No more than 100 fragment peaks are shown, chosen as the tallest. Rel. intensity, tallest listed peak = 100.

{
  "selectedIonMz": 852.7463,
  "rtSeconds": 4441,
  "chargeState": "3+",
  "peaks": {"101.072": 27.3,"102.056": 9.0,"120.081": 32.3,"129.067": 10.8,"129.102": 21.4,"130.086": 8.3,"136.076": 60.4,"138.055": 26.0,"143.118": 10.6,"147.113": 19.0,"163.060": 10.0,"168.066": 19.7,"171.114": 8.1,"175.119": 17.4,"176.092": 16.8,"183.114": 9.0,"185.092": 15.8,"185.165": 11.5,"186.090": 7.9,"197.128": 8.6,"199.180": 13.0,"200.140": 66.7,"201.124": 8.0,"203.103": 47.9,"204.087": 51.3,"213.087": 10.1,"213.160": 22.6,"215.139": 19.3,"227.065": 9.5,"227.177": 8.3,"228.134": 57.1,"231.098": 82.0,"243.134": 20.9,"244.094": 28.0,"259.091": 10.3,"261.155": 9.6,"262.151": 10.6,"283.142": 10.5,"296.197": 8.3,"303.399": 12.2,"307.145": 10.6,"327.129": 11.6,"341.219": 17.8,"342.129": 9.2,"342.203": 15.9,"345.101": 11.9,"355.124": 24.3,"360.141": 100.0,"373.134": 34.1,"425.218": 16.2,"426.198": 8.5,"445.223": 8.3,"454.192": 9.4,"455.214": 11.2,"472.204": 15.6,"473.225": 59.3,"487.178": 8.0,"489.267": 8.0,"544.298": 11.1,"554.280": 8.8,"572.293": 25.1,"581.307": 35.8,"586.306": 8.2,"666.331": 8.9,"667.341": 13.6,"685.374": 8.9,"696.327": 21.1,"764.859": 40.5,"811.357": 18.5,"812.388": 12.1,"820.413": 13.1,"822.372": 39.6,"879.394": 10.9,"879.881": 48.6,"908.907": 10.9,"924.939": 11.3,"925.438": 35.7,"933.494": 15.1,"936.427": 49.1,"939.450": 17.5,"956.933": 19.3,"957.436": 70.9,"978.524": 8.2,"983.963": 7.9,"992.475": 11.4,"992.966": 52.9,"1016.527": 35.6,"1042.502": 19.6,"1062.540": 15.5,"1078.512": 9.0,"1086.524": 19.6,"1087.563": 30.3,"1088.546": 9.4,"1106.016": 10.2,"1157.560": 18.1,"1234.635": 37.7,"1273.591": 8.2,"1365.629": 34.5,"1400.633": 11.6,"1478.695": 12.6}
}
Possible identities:
  TEELVLLDN[+0.9840]GAGADAFKDDGVYSR: 0.98
Calculated mass: 2555.2027 Da
Precursor mass error: +5.6 ppm
Share of listed intensity explained: 52%
Bond coverage: 18 of 23
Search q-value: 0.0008
Precursor neutral mass: 2555.217 Da
Fragment matches:
int GA-CO 101.072
imm(E) 102.056
imm(F) 120.081
int GA 129.067
imm(Y) 136.076
y1 175.119
int LV-CO 185.165
int LL-CO 199.180
a2 203.103
b2-H2O 213.087
int LV 213.160
int EL-CO 215.139
int LL 227.177
b2 231.098
int EL 243.134
int N[+0.9840]GA 244.094
int EE 259.091
y2 262.151
b3-H2O 342.129
int ELV 342.203
b3 360.141
y3 425.218
b4-H2O 455.214
b4 473.225
a5 544.298
b5-H2O 554.280
b5 572.293
y5 581.307
b6 685.374
y6 696.327
y15 2+ 764.859
y7 811.357
y16 2+ 822.372
y17 2+ 879.881
y18 2+ 936.427
y8 939.450
y19-H2O 2+ 983.963
y19 2+ 992.966
y20 2+ 1042.502
y9 1086.524
y10 1157.560
y13 1400.633

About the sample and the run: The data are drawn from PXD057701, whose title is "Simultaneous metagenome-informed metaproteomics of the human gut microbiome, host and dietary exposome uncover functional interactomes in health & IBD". Organisms in this study: Homo sapiens and Mus musculus. Proteolysis was carried out with trypsin. Fragmentation used: HCD.